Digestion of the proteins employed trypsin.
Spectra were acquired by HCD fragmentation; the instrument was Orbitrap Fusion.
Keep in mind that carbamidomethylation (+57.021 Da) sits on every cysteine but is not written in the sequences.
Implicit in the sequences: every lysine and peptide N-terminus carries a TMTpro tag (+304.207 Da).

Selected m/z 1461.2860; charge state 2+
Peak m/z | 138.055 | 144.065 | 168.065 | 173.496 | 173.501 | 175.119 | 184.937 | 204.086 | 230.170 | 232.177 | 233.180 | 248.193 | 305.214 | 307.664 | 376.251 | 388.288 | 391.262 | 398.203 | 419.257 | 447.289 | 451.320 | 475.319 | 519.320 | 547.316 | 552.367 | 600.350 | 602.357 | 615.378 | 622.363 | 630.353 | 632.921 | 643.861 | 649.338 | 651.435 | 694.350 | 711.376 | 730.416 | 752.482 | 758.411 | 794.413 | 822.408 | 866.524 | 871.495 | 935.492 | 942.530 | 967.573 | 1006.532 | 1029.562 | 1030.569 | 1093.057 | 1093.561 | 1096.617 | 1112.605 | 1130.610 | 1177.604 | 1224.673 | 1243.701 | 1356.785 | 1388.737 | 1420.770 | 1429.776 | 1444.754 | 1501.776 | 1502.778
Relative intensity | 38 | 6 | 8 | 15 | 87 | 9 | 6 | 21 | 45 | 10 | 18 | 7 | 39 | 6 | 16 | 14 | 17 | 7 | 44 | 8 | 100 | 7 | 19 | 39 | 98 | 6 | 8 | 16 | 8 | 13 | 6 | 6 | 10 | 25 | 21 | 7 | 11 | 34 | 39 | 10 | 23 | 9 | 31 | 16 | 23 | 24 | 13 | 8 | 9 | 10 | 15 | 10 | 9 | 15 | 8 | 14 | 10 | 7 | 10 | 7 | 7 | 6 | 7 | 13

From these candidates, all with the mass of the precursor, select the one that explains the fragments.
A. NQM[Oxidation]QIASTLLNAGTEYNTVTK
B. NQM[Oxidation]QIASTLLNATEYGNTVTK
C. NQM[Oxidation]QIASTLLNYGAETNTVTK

Option C. Looking at matched b and y ions, we get 14 for A, 14 for B and 17 for C.

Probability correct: 0.90
Marked peaks:
451.320: y1
552.367: y2
419.257: b1
547.316: b2
305.214: intact tag
758.411: b4-CH4SO
752.482: y4
871.495: b5-CH4SO
651.435: y3
967.573: y6
822.408: b4
942.530: b6-CH4SO
694.350: b3
519.320: a2
391.262: a1
935.492: b5
1093.561: b7
1130.610: b8-CH4SO
1224.673: y9
630.353: b3-CH4SO
1006.532: b6
1096.617: y7
794.413: a4
1243.701: b9-CH4SO
866.524: y5
1030.569: b7-CH4SO isotope
1029.562: b7-CH4SO
1420.770: b10
1501.776: y11
1356.785: b10-CH4SO